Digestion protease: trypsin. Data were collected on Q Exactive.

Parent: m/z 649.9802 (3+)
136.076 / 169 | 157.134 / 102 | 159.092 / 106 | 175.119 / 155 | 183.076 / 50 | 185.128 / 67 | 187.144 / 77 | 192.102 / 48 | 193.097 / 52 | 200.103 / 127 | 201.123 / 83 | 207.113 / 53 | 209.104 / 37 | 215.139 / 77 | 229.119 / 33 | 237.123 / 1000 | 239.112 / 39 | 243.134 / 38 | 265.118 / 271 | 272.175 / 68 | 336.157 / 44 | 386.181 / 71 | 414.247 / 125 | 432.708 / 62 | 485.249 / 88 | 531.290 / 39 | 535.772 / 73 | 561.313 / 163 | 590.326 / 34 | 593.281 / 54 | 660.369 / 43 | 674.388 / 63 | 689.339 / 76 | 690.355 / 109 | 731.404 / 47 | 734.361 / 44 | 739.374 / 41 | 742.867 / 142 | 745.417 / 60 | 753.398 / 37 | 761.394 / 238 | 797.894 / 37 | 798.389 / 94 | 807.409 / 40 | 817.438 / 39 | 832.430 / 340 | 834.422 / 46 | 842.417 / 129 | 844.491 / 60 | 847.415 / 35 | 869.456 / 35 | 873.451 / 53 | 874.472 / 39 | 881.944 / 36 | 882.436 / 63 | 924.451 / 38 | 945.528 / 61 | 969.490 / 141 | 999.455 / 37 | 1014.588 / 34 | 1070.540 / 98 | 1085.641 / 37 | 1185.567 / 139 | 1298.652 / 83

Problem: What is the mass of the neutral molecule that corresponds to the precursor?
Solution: M = (m/z − 1.00728) × 3 = 1946.919 Da.

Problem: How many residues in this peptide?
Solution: 17 residues long.

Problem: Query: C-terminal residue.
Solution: Arginine, symbol R.

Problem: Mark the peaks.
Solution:
136.076,immonium Y
159.092,immonium W
175.119,y1
200.103,AQ internal
201.123,LD-CO internal
209.104,HA internal
229.119,LD internal
237.123,a2
239.112,TH internal
265.118,b2
336.157,b3
386.181,AQW internal
414.247,y4
485.249,y9++
535.772,y10++
561.313,y5
593.281,y11++
690.355,y6
734.361,y13-NH3++
742.867,y13++
761.394,y7
797.894,y14-H2O++
798.389,y14-NH3++
832.430,y8
842.417,y15++
969.490,y9
1070.540,y10
1185.567,y11
1298.652,y12

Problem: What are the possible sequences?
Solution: TYAQWLDTHAAEFPAAR
Confidence: 99%
Other contenders: none in contention

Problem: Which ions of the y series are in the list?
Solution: y1, y4, y5, y6, y7, y8, y9, y10, y11, y12, y13 and y15.

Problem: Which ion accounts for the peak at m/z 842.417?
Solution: The ion at m/z 842.417 is y15++, corresponding to the last 15 residues (AQWLDTHAAEFPAAR), charge 2+.

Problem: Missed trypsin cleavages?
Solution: There are none.

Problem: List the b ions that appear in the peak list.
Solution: b2 and b3.